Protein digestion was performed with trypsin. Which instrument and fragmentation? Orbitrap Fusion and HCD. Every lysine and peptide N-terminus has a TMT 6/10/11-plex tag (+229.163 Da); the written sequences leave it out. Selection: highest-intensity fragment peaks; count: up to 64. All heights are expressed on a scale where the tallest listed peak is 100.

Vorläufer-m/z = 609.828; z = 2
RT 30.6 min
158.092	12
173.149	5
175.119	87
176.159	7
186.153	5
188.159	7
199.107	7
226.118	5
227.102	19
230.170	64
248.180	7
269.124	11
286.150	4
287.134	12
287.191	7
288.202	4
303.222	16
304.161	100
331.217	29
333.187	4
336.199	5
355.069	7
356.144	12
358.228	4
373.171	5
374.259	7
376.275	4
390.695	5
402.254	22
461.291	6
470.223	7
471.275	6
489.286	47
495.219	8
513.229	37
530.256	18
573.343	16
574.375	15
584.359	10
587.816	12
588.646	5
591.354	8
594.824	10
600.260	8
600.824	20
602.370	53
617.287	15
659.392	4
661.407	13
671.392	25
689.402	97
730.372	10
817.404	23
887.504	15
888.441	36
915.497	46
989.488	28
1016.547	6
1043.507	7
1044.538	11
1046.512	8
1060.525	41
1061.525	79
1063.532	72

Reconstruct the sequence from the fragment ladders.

The precursor ion (m/z 609.828, charge 2+) has a neutral mass of 1217.641 Da.

Stepping through the y ions from the C-terminus, beginning from water plus a proton (19.018):
y1 175.119: +156.101 = R
y2 304.161: +129.042 = E
y4 530.256: +226.095 = perhaps E + P (order unknown)
y5 617.287: +87.031 = S
y6 730.372: +113.085 = L/I
y7 817.404: +87.032 = S
y8 888.441: +71.037 = A
The gap from the last y ion to the whole peptide (MH+) is 330.21, which corresponds to T with the terminal +229.16

The b series is read from the N-terminus and starts from a proton (1.007):
b1 331.217: +330.210 = T with the terminal +229.16
b2 402.254: +71.037 = A
b3 489.286: +87.032 = S
b4 602.370: +113.084 = L/I
b5 689.402: +87.032 = S
b7 915.497: +226.095 = perhaps E + P (order unknown)
b8 1044.538: +129.041 = E
Spacing between the final b ion and MH+ minus water: 156.10 = R

That gives TASLS<gap 226.095>ER; these steps do not settle the rest. L = Leu or Ile.

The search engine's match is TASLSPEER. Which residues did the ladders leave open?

- PE: calculated 226.095, observed 226.095
Its calculated mass is 1217.645 Da, and the precursor gives 1217.641.

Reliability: 0.99
Ion assignments: 175.119: y1+; 304.161: y2+; 530.256: y4+; 617.287: y5+; 730.372: y6+; 817.404: y7+; 888.441: y8+; 331.217: b1+; 402.254: b2+; 489.286: b3+; 602.370: b4+; 689.402: b5+; 915.497: b7+; 1044.538: b8+; 158.092: y1-NH3+; 286.150: y2-H2O+; 287.134: y2-NH3+; 513.229: y4-NH3+; 600.260: y5-NH3+; 471.275: b3-H2O+; 584.359: b4-H2O+; 671.392: b5-H2O+; 303.222: a1+; 374.259: a2+; 461.291: a3+; 574.375: a4+; 661.407: a5+; 887.504: a7+; 1016.547: a8+; 600.824: parent-H2O++; 199.107: internal PE-CO; 227.102: internal PE; 356.144: internal PEE; 230.170: whole tag